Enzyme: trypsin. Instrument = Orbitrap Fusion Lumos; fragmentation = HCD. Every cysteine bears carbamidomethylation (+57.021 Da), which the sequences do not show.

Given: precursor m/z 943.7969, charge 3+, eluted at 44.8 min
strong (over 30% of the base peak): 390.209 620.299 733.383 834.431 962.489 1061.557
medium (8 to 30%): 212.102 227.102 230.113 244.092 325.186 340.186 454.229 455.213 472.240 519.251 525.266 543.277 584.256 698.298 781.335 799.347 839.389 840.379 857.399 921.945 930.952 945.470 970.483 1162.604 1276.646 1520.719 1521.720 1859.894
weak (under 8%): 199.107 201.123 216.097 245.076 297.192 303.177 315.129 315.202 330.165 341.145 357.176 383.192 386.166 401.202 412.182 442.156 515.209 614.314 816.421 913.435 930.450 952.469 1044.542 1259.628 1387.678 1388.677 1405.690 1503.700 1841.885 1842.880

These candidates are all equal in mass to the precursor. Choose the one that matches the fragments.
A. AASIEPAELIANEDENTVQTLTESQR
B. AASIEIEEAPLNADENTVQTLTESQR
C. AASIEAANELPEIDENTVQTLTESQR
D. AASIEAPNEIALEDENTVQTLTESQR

Option C: AASIEAANELPEIDENTVQTLTESQR. Matched b and y ions per candidate: 14 for A, 14 for B, 20 for C and 15 for D.

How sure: 99%
What each peak is:
* 199.107 = internal-PE-28
* 201.123 = internal-SI
* 212.102 = b3-18
* 216.097 = internal-NT
* 227.102 = internal-PE
* 230.113 = b3
* 244.092 = internal-NE
* 245.076 = internal-DE
* 303.177 = y2
* 315.129 = internal-ANE
* 325.186 = b4-18
* 330.165 = internal-SIE
* 340.186 = internal-ELP
* 357.176 = internal-NEL
* 386.166 = internal-EAAN
* 390.209 = y3
* 401.202 = internal-ASIE
* 454.229 = b5-18
* 455.213 = internal-PEID
* 472.240 = b5
* 519.251 = y4
* 525.266 = b6-18
* 543.277 = b6
* 584.256 = internal-PEIDE
* 614.314 = b7
* 620.299 = y5
* 698.298 = internal-PEIDEN
* 733.383 = y6
* 816.421 = y7-18
* 834.431 = y7
* 839.389 = b9-18
* 840.379 = b9-17
* 857.399 = b9
* 921.945 = y16-17^2
* 930.450 = y16^2
* 930.952 = y16^2 13C
* 945.470 = y8-17
* 952.469 = b10-18
* 962.489 = y8
* 970.483 = b10
* 1061.557 = y9
* 1162.604 = y10
* 1259.628 = y11-17
* 1276.646 = y11
* 1387.678 = y12-18
* 1388.677 = y12-18 13C
* 1405.690 = y12
* 1503.700 = y13-17
* 1520.719 = y13
* 1521.720 = y13 13C
* 1841.885 = y16-18
* 1842.880 = y16-17
* 1859.894 = y16